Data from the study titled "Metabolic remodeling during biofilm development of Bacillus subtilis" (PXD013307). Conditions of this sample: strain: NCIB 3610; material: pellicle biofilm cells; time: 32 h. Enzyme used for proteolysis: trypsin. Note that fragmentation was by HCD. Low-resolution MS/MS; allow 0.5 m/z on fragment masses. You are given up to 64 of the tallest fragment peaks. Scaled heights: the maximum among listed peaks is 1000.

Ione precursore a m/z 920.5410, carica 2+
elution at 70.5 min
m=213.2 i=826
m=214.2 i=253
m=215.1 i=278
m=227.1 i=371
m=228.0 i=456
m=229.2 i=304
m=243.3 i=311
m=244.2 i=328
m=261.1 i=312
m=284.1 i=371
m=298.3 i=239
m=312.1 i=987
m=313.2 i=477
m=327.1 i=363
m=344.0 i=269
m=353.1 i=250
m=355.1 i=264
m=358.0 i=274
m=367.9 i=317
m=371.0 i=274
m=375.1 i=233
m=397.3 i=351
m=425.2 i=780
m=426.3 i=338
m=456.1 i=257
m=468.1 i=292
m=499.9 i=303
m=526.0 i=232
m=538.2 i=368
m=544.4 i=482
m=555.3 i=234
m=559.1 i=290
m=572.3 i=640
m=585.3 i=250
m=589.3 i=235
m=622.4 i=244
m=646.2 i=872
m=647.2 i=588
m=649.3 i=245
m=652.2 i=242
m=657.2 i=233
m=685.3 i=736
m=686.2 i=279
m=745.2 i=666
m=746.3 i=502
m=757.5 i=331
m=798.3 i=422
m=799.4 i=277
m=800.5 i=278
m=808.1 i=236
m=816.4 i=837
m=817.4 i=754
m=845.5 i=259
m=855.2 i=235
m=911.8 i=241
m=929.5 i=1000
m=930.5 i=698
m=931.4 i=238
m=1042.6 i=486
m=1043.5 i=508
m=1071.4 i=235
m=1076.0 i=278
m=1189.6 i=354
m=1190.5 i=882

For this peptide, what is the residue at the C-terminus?
It is arginine (R).

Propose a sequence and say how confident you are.
- LIPDVLFLIAVGNNSVR [99%]

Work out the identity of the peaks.
mz,ion
227.1,b2+
538.2,b5+
589.3,y5+
646.2,y6+
745.2,y7+
798.3,b7+
799.4,b7+ iso1
816.4,y8+
929.5,y9+
930.5,y9+ iso1
1042.6,y10+
1189.6,y11+